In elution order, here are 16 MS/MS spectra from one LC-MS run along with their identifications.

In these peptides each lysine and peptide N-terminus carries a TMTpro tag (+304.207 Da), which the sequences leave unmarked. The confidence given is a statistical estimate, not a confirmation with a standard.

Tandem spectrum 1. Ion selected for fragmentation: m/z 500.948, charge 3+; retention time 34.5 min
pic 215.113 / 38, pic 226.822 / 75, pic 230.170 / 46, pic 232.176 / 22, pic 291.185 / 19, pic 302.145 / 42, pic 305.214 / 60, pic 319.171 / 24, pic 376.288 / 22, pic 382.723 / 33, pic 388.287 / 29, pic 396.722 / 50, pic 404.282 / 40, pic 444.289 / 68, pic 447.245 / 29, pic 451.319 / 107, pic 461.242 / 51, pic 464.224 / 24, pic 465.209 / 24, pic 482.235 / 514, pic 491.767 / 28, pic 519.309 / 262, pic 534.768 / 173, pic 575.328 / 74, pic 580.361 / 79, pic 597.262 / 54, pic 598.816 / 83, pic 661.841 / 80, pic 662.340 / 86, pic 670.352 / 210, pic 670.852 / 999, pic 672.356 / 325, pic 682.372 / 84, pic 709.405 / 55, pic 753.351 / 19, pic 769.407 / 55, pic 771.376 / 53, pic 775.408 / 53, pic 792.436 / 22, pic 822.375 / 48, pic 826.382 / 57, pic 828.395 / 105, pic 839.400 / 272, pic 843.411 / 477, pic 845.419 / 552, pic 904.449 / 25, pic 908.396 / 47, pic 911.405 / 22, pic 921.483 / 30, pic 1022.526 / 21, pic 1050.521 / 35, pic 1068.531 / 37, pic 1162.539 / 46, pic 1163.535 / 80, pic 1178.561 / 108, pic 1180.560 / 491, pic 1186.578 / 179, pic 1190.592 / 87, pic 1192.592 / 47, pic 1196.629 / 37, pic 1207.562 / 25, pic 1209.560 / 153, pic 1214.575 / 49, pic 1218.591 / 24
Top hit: RMAEEEK (prob. 90%)
Assignments: 451.319 y1, 580.361 y2, 709.405 y3, 792.436 b4, 396.722 b4(2+), 921.483 b5, 461.242 b5(2+), 1050.521 b6, 575.328 b2-NH3, 775.408 b4-NH3, 904.449 b5-NH3, 1022.526 a6, 305.214 whole tag

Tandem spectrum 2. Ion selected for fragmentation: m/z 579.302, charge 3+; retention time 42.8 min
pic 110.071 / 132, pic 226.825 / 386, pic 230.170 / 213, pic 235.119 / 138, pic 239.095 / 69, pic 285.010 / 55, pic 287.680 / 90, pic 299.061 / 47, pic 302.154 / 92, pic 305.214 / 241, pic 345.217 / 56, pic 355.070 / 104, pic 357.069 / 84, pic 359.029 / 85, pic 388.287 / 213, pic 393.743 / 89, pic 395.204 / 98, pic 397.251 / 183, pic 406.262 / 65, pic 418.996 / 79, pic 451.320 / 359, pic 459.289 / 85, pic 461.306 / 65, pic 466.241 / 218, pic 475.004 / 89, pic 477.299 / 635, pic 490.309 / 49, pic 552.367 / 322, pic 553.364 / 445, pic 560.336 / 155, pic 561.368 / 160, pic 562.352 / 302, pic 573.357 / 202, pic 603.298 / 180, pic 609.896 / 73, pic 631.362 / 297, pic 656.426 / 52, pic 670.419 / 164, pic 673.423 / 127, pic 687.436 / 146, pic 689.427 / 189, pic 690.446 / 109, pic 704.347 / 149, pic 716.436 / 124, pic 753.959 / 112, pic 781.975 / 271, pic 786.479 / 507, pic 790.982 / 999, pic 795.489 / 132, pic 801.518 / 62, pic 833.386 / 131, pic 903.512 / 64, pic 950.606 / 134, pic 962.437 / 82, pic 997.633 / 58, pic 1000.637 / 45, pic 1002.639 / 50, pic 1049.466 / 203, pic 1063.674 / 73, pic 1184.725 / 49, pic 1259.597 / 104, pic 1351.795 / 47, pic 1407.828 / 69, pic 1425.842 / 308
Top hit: TAPLSEETHAYGR (prob. 99%)
Assignments: 395.204 y3, 466.241 y4, 603.298 y5, 302.154 y5(2+), 704.347 y6, 833.386 y7, 962.437 y8, 1049.466 y9, 1259.597 y11, 406.262 b1, 477.299 b2, 687.436 b4, 903.512 b6, 459.289 b2-H2O, 110.071 H immonium, 305.214 whole tag

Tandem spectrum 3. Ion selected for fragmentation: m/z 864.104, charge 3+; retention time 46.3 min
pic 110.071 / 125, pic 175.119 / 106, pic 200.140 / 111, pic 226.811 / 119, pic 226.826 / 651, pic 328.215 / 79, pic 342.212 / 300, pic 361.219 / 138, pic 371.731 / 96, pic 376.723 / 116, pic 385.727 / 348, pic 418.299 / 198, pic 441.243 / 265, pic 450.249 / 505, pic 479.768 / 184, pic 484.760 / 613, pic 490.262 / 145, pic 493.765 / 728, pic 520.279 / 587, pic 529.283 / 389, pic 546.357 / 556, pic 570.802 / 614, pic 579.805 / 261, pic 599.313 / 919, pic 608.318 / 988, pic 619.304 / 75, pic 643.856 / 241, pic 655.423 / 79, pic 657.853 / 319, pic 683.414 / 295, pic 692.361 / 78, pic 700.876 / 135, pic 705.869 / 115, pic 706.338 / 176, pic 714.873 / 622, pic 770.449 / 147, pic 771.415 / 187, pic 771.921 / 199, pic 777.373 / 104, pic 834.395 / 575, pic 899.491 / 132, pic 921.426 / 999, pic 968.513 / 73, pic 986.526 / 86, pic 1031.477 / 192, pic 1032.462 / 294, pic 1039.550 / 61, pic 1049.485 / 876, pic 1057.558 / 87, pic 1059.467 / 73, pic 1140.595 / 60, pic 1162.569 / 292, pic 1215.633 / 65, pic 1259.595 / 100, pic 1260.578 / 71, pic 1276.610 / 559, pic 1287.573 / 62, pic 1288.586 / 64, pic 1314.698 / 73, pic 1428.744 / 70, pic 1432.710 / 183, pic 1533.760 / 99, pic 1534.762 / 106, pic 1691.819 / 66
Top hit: LQHSESATGVNIQSGASEESVR (prob. 99%)
Assignments: 175.119 y1, 361.219 y3, 490.262 y4, 619.304 y5, 706.338 y6, 777.373 y7, 834.395 y8, 921.426 y9, 1049.485 y10, 1162.569 y11, 1276.610 y12, 1432.710 y14, 1533.760 y15, 1691.819 y17, 418.299 b1, 546.357 b2, 683.414 b3, 342.212 b3(2+), 770.449 b4, 385.727 b4(2+), 899.491 b5, 450.249 b5(2+), 986.526 b6, 493.765 b6(2+), 1057.558 b7, 529.283 b7(2+), 579.805 b8(2+), 1215.633 b9, 608.318 b9(2+), 1314.698 b10, 657.853 b10(2+), 1428.744 b11, 714.873 b11(2+), 771.415 b12(2+), 1031.477 y10-H2O, 1032.462 y10-NH3, 1259.595 y12-NH3, 376.723 b4-H2O(2+), 441.243 b5-H2O(2+), 968.513 b6-H2O, 484.760 b6-H2O(2+), 1039.550 b7-H2O, 520.279 b7-H2O(2+), 1140.595 b8-H2O, 570.802 b8-H2O(2+), 599.313 b9-H2O(2+), 705.869 b11-H2O(2+), 655.423 a3, 110.071 H immonium, 771.921 b12(2+) iso1, 1534.762 y15 iso1

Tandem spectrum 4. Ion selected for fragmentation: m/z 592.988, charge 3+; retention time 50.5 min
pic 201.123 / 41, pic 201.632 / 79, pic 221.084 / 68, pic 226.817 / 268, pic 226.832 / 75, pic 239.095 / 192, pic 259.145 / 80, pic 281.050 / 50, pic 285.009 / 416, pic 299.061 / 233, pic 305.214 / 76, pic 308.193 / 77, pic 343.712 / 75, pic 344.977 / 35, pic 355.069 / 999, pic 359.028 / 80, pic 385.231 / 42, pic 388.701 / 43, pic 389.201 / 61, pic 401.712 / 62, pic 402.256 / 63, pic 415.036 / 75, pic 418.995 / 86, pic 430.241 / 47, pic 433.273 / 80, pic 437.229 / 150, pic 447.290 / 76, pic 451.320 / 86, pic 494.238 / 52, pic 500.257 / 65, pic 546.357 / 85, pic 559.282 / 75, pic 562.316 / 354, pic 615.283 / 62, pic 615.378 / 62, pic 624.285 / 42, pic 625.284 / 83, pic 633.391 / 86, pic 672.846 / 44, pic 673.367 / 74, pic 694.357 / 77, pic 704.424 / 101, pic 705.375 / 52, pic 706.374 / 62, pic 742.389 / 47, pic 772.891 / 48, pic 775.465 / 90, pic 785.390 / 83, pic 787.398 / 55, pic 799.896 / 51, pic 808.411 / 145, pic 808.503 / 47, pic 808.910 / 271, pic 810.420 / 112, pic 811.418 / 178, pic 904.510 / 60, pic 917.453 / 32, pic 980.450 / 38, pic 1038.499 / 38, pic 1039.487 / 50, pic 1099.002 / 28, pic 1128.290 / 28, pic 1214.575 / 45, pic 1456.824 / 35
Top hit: QLSAAEAGLDDARR (prob. 99%)
Assignments: 402.256 y3, 201.632 y3(2+), 259.145 y4(2+), 401.712 y7(2+), 437.229 y8(2+), 672.846 y13(2+), 433.273 b1, 546.357 b2, 633.391 b3, 704.424 b4, 775.465 b5, 904.510 b6, 385.231 y3-NH3, 500.257 y4-NH3, 615.283 y5-NH3, 785.390 y7-NH3, 1214.575 y12-NH3, 615.378 b3-H2O, 305.214 whole tag

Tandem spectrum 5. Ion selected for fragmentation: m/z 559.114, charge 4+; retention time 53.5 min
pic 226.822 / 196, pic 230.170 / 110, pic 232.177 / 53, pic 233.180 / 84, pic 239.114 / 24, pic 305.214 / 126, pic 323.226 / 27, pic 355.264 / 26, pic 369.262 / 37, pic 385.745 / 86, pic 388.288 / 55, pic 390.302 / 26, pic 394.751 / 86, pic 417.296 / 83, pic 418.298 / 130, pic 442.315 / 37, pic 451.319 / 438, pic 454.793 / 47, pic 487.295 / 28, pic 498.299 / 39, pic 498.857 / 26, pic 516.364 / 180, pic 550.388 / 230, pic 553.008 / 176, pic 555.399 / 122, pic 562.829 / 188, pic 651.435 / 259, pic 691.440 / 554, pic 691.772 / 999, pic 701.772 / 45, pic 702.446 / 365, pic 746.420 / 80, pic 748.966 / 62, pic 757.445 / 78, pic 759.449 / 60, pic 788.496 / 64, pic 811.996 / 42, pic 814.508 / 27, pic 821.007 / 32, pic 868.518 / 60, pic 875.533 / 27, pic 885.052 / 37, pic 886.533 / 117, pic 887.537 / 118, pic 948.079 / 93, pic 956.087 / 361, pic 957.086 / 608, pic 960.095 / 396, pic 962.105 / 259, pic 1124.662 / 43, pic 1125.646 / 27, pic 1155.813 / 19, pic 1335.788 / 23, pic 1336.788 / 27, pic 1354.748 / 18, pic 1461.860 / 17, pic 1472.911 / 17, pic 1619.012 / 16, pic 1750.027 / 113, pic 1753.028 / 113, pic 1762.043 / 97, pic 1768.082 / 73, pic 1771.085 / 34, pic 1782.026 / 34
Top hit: KGNTDLLKK (prob. 90%)
Assignments: 451.319 y1, 442.315 y2(2+), 498.857 y3(2+), 555.399 y4(2+), 748.966 y8(2+), 369.262 b1(2+), 454.793 b3(2+), 1124.662 b5, 562.829 b5(2+), 305.214 whole tag
Probably mixed in: ILGNPSHTVK, charge 3, m/z 558.68; its peaks: 550.388 y2, 651.435 y3, 702.446 b4, 788.496 y4, 875.533 y5, 886.533 b6

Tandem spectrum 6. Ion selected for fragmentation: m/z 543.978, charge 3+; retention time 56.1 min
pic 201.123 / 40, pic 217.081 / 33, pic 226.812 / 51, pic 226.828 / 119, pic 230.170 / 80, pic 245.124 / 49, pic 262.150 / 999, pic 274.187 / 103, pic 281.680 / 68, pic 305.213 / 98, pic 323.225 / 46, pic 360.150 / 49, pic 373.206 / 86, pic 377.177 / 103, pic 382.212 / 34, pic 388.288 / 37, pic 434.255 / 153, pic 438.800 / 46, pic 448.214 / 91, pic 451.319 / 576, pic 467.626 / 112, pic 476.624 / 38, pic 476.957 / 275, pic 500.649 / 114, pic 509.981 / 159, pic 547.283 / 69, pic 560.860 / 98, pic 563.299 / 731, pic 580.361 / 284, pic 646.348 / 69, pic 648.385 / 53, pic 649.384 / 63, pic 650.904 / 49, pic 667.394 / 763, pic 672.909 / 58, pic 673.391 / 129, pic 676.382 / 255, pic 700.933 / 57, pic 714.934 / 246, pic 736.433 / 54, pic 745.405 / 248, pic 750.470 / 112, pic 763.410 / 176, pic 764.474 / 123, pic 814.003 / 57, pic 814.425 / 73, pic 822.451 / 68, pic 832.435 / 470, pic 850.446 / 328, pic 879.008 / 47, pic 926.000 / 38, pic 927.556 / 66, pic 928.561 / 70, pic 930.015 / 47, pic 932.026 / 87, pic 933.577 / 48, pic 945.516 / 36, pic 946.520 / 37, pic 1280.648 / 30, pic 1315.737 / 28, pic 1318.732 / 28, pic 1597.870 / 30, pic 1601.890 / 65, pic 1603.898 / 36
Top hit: EELSSISEK (prob. 99%)
Assignments: 451.319 y1, 580.361 y2, 667.394 y3, 434.255 b1, 563.299 b2, 676.382 b3, 763.410 b4, 850.446 b5, 281.680 y2-H2O(2+), 649.384 y3-H2O, 745.405 b4-H2O, 832.435 b5-H2O, 945.516 b6-H2O, 648.385 a3, 822.451 a5, 201.123 internal LS, 217.081 internal SE, 305.213 whole tag, 946.520 b6-H2O iso1
Probably mixed in: KRPFYQVVVADSR, charge 4, m/z 544.07; its peaks: 262.150 y2, 377.177 y3, 448.214 y4, 547.283 y5, 646.348 y6

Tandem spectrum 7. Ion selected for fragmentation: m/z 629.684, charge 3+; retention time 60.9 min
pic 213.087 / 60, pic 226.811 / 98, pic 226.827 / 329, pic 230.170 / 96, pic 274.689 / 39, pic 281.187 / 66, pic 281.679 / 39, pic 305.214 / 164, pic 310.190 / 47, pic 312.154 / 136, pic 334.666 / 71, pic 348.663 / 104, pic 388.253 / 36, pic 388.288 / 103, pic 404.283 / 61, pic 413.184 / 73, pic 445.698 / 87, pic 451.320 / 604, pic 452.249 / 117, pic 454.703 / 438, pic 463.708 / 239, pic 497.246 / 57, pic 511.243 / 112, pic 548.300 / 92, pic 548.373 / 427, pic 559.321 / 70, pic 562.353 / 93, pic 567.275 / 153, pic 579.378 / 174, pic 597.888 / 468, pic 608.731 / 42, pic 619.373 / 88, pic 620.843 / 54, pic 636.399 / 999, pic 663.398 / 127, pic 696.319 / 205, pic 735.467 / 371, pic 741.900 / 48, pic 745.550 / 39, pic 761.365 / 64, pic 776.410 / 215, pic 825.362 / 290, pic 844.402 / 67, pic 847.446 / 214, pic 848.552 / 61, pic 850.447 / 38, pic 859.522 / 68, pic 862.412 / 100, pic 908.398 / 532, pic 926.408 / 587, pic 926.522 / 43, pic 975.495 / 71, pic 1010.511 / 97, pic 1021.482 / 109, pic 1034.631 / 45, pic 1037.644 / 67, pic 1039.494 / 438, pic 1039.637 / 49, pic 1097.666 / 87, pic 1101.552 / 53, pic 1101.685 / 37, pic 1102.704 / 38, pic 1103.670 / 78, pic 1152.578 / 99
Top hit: M[Oxidation]DEETLIVGQK (prob. 99%)
Assignments: 451.320 y1, 579.378 y2, 636.399 y3, 735.467 y4, 848.552 y5, 452.249 b1, 567.275 b2, 696.319 b3, 825.362 b4, 926.408 b5, 1039.494 b6, 1152.578 b7, 562.353 y2-NH3, 281.679 y2-NH3(2+), 619.373 y3-NH3, 310.190 y3-NH3(2+), 761.365 b4-CH4SO, 862.412 b5-CH4SO, 908.398 b5-H2O, 975.495 b6-CH4SO, 1021.482 b6-H2O, 305.214 whole tag

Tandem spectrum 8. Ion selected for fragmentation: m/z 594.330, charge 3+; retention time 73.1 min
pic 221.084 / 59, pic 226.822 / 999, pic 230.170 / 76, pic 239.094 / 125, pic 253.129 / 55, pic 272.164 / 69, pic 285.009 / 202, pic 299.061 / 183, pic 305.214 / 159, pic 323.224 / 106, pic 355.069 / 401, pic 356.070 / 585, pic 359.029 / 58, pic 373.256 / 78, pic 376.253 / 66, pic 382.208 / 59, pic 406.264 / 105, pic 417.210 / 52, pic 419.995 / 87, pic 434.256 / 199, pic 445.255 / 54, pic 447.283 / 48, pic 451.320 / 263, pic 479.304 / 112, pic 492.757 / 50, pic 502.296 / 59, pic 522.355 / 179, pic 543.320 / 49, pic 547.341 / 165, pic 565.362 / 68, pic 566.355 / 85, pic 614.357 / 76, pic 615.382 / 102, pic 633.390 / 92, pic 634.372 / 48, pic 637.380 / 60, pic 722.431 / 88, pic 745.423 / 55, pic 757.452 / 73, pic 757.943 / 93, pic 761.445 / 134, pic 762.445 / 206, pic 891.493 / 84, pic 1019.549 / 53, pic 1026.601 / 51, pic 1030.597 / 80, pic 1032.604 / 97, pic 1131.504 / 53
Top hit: ELSQQEFIEVVR (prob. 99%)
Assignments: 373.256 y3, 502.296 y4, 615.382 y5, 891.493 y7, 434.256 b1, 547.341 b2, 634.372 b3, 745.423 y6-NH3, 406.264 a1, 305.214 whole tag

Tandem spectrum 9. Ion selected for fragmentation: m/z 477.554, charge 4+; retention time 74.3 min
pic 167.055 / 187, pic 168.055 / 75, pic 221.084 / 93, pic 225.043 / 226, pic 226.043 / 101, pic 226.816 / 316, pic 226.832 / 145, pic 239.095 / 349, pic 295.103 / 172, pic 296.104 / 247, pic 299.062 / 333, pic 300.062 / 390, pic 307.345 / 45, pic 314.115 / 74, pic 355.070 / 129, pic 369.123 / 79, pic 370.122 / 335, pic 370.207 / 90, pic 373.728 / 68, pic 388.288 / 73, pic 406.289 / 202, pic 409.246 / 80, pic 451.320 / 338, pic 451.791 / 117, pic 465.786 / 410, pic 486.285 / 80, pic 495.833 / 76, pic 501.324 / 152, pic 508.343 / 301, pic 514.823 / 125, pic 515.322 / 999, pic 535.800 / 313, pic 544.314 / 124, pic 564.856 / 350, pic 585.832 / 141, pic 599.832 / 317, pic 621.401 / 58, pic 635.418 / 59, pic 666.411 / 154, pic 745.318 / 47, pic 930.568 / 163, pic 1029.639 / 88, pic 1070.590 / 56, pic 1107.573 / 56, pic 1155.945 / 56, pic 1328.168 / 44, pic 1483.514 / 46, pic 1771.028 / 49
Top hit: RAVDALVVLSQK (prob. 99%)
Assignments: 451.320 y1, 666.411 y3, 373.728 b4(2+), 409.246 b5(2+), 930.568 b6, 465.786 b6(2+), 1029.639 b7, 515.322 b7(2+), 564.856 b8(2+), 621.401 b9(2+)

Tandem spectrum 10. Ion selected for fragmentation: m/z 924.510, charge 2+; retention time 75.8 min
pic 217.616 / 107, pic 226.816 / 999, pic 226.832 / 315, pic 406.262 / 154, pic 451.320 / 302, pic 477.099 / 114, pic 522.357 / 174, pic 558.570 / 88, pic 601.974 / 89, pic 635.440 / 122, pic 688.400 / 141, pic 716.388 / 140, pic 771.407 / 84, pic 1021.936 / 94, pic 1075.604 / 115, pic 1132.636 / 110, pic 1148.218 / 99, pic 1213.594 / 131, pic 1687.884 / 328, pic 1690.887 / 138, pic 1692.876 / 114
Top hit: TFYGYNYLAK (prob. 99%)
Assignments: 451.320 y1, 522.357 y2, 635.440 y3, 1075.604 y6, 1132.636 y7, 406.262 b1, 716.388 b3, 1213.594 b7, 688.400 a3

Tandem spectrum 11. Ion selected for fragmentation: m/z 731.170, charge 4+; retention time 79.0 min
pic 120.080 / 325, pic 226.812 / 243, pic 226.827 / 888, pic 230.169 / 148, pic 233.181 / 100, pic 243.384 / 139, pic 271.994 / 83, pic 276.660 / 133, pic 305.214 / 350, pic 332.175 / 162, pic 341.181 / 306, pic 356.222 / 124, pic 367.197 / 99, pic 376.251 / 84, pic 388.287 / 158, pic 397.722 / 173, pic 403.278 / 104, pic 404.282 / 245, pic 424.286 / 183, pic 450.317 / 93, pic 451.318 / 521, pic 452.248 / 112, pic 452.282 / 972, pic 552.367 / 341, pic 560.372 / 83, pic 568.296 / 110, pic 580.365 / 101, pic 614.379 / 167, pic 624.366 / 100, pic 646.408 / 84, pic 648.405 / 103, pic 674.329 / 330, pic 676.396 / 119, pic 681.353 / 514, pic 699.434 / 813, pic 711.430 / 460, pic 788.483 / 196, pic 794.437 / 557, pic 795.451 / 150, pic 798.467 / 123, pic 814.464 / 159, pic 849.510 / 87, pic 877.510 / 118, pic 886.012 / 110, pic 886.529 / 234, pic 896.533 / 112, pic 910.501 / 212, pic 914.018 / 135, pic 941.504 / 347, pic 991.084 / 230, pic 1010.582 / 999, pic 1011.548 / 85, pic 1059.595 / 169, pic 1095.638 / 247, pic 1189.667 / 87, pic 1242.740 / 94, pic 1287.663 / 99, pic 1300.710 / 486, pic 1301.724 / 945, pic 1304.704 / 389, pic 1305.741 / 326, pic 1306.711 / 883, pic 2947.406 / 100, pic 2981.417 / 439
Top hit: M[Oxidation]TQLFPLNEKPSLSPYK (prob. 99%)
Assignments: 451.318 y1, 614.379 y2, 711.430 y3, 356.222 y3(2+), 798.467 y4, 1095.638 y7, 886.012 y10(2+), 991.084 y12(2+), 452.248 b1, 681.353 b3, 794.437 b4, 941.504 b5, 914.018 b10(2+), 877.510 b5-CH4SO, 676.396 internal NEK, 886.529 internal PLNEK, 120.080 F immonium, 305.214 whole tag

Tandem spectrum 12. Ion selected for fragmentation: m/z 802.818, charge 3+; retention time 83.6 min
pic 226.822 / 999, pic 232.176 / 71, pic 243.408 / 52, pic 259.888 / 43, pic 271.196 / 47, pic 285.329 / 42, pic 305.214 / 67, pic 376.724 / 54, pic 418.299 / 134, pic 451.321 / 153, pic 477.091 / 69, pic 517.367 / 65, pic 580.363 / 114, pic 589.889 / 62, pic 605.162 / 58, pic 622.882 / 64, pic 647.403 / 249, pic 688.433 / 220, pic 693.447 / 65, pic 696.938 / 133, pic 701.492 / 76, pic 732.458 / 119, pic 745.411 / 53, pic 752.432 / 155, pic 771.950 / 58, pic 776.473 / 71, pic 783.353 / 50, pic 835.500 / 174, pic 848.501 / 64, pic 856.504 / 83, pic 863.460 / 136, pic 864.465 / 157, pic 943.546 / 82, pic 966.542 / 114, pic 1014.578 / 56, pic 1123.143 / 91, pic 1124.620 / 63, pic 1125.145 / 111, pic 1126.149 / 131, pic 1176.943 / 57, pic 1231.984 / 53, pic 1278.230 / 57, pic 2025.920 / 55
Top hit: LKTVQDVASYLEK (prob. 99%)
Assignments: 451.321 y1, 580.363 y2, 693.447 y3, 856.504 y4, 943.546 y5, 1014.578 y6, 418.299 b1, 589.889 b5(2+), 647.403 b6(2+), 696.938 b7(2+), 732.458 b8(2+), 688.433 b7-NH3(2+), 848.501 b10-H2O(2+), 305.214 whole tag

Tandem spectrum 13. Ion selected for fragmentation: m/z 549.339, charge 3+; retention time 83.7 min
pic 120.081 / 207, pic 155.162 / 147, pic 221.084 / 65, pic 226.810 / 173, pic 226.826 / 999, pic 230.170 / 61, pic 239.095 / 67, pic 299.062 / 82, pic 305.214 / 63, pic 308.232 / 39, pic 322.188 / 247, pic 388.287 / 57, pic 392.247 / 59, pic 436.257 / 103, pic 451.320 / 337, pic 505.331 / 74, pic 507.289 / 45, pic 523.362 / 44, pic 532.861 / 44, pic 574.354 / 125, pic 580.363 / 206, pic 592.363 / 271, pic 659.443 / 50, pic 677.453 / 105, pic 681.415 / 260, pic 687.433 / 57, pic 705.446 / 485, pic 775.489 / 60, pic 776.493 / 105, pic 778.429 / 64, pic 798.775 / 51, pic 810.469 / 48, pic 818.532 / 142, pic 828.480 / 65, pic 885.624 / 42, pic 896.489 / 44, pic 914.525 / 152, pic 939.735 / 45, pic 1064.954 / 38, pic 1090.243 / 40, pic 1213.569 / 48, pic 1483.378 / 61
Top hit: SISLIFTEK (prob. 99%)
Assignments: 451.320 y1, 580.363 y2, 681.415 y3, 828.480 y4, 392.247 b1, 505.331 b2, 592.363 b3, 705.446 b4, 818.532 b5, 810.469 y4-H2O, 574.354 b3-H2O, 687.433 b4-H2O, 677.453 a4, 120.081 F immonium, 305.214 whole tag

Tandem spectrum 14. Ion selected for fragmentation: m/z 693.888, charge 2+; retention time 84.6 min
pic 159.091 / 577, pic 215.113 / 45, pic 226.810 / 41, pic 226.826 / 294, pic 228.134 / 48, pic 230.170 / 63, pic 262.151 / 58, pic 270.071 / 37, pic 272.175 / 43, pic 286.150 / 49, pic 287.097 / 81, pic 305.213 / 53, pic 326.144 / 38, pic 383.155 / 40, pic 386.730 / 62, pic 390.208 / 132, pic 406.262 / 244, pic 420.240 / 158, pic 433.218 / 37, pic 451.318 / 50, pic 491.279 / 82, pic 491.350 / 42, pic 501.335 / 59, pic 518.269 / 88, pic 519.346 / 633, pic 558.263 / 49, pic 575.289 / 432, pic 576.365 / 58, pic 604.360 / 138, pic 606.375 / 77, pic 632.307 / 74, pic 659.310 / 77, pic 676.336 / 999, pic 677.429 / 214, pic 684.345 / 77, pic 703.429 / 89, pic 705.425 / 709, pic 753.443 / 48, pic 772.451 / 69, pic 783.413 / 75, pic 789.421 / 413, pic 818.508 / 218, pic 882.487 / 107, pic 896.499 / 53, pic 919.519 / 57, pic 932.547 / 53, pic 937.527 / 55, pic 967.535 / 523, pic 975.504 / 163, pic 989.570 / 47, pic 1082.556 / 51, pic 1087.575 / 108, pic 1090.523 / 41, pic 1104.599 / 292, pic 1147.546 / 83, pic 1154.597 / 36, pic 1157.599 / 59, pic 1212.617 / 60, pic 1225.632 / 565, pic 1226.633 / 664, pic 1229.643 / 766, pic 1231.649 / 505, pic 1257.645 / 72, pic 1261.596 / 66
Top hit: DAIVSFFAGR (prob. 90%)
Assignments: 684.345 y6, 783.413 y7, 896.499 y8, 967.535 y9, 420.240 b1, 491.279 b2, 604.360 b3, 703.429 b4, 937.527 b6, 215.113 y2-NH3, 286.150 y3-NH3, 433.218 y4-NH3, 772.451 b5-H2O, 919.519 b6-H2O, 576.365 a3, 305.213 whole tag
Probably mixed in: TLWINGDWITGQGASR, charge 3, m/z 693.70; its peaks: 262.151 y2, 390.208 y4, 518.269 y5, 519.346 b2, 575.289 y6, 676.336 y7, 705.425 b3, 789.421 y8, 818.508 b4, 932.547 b5, 975.504 y9, 989.570 b6, 1090.523 y10, 1104.599 b7, 1147.546 y11, 1261.596 y12

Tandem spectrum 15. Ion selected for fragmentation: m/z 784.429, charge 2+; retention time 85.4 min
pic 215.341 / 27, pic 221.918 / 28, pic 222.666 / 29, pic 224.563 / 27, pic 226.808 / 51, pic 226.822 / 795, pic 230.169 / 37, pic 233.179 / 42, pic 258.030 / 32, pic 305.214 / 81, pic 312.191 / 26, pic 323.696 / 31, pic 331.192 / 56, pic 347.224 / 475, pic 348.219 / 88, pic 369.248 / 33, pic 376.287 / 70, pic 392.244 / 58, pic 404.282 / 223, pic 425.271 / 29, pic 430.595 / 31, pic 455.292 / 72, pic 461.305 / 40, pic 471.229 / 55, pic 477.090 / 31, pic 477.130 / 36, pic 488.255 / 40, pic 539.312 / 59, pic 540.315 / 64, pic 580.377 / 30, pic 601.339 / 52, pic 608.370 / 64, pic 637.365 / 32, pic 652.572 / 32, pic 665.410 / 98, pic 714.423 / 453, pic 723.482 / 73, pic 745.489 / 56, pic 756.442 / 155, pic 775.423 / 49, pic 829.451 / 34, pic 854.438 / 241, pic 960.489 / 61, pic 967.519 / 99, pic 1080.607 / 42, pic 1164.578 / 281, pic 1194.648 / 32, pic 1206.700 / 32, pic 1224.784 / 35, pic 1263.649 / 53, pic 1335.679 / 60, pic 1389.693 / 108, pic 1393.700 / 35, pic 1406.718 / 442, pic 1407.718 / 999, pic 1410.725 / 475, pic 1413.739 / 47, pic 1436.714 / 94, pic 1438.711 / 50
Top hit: VGFMDILNQAR (prob. 99%)
Assignments: 488.255 y4, 601.339 y5, 714.423 y6, 829.451 y7, 960.489 y8, 1164.578 y10, 404.282 b1, 461.305 b2, 608.370 b3, 854.438 b5, 967.519 b6, 1080.607 b7, 1194.648 b8, 471.229 y4-NH3, 376.287 a1, 580.377 a3, 775.423 parent-H2O(2+), 305.214 whole tag

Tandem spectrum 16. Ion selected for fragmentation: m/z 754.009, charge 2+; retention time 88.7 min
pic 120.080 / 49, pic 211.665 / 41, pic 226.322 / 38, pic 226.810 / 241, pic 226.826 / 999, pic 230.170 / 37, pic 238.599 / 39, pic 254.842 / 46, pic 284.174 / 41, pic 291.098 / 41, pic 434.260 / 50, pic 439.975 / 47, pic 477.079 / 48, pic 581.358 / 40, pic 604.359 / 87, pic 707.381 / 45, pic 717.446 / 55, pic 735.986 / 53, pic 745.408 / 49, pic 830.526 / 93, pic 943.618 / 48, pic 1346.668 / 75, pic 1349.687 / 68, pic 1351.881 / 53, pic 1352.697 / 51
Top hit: EVALLLLK (prob. 90%)
Assignments: 434.260 b1, 604.359 b3, 717.446 b4, 830.526 b5, 943.618 b6

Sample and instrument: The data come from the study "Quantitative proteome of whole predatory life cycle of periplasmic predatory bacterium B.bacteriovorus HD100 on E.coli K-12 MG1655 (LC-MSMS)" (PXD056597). Material from Bdellovibrio bacteriovorus HD100 was analysed. Conditions of this sample: strain: HD100 and K-12 MG1655; material: cell pellet; genotype: wild type; medium: Ca/HEPES buffer. The protein sample was treated with trypsin for digestion. For these measurements the instrument was Orbitrap Fusion Lumos.